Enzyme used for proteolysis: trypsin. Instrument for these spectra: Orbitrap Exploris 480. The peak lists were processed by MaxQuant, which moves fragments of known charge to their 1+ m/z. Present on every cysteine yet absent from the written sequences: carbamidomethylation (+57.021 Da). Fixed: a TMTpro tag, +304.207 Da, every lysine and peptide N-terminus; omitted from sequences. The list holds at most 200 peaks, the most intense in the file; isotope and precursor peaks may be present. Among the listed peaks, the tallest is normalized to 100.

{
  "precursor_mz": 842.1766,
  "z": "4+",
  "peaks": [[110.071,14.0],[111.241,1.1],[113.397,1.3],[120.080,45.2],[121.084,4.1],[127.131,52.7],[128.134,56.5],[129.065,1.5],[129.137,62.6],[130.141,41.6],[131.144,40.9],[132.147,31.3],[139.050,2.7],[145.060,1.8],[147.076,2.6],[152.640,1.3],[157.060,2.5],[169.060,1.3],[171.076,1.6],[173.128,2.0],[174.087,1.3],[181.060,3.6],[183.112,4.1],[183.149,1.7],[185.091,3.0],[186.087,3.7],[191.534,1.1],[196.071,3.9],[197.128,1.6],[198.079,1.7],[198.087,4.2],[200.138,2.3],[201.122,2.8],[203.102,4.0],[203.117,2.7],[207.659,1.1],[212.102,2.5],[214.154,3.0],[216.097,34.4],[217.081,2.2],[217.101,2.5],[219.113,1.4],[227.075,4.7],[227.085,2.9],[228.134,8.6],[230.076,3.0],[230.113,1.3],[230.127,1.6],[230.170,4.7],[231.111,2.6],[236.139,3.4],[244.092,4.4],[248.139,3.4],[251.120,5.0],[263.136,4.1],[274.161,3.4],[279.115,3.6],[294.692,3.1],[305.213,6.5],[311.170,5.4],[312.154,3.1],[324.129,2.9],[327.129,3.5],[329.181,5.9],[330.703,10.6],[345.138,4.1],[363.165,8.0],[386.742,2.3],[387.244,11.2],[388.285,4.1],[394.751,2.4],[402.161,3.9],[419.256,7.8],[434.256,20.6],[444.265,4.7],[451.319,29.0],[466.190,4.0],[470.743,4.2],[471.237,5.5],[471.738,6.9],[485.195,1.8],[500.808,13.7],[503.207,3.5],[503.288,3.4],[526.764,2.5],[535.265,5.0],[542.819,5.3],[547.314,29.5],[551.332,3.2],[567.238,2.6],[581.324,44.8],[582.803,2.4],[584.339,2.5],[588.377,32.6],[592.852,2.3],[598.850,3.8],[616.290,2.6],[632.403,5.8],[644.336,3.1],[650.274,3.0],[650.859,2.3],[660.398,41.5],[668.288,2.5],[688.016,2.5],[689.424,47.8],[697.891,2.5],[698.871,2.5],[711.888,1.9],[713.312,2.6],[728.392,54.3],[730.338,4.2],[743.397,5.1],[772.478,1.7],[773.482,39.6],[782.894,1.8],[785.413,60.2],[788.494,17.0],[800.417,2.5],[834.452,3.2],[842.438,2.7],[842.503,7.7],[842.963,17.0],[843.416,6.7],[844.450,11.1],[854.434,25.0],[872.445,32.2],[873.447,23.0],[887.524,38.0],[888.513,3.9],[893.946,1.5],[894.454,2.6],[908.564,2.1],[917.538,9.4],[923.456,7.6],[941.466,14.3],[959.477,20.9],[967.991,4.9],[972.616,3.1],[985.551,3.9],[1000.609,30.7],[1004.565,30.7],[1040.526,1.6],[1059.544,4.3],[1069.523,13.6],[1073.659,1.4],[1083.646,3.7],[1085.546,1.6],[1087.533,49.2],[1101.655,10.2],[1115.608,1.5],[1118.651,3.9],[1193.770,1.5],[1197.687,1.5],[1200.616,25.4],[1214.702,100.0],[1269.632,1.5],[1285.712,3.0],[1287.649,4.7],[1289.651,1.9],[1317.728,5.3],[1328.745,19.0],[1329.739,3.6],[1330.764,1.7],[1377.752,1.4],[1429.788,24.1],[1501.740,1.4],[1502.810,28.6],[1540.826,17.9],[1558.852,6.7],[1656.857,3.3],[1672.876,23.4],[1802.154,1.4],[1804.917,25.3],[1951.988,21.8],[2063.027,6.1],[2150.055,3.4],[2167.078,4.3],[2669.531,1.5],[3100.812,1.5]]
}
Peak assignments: 110.071 is H immonium, 120.080 is F immonium, 121.084 is F immonium isotope, 127.131 is reporter, 128.134 is reporter, 129.137 is reporter, 130.141 is reporter, 131.144 is reporter, 132.147 is reporter, 145.060 is internal GS, 173.128 is internal LS-CO, 183.112 is internal LS-H2O, 198.087 is internal SQ-H2O, 201.122 is internal LS, 212.102 is internal NP, 216.097 is internal SQ, 217.081 is internal SE, 217.101 is internal SQ isotope, 230.113 is internal QT, 244.092 is internal DQ, 251.120 is internal FM-CO, 279.115 is internal FM, 294.692 is y(2)²⁺, 305.213 is tag ion, 311.170 is internal SQL-H2O, 327.129 is internal DQT-H2O, 329.181 is internal SQL, 345.138 is internal DQT, 363.165 is internal SQF, 394.751 is y(4)²⁺, 434.256 is b(1), 451.319 is y(1), 581.324 is b(2), 588.377 is y(2), 598.850 is y(8)-H2O²⁺, 689.424 is y(3), 728.392 is b(3), 785.413 is b(4), 788.494 is y(4), 844.450 is a(5), 854.434 is b(5)-H2O, 872.445 is b(5), 873.447 is b(5) isotope, 893.946 is y(13)-NH3²⁺, 894.454 is y(13)-NH3²⁺ isotope, 917.538 is y(5), 941.466 is b(6)-H2O, 959.477 is b(6), 1004.565 is y(6), 1059.544 is a(7), 1069.523 is b(7)-H2O, 1087.533 is b(7), 1197.687 is y(8)-NH3, 1200.616 is b(8), 1214.702 is y(8), 1269.632 is b(9)-H2O, 1287.649 is b(9), 1328.745 is y(9), 1329.739 is y(9) isotope, 1429.788 is y(10), 1540.826 is y(11)-NH3, 1672.876 is y(12)
Assignment: EFFGSSQLSQFMDQTNPLSEVTHK
Match probability: 0.99
Lower-ranked matches: none
Calculated mass: 3364.6895 Da; Share of listed intensity explained: 65%; Bonds covered: 19 of 23; Precursor neutral mass: 3364.677 Da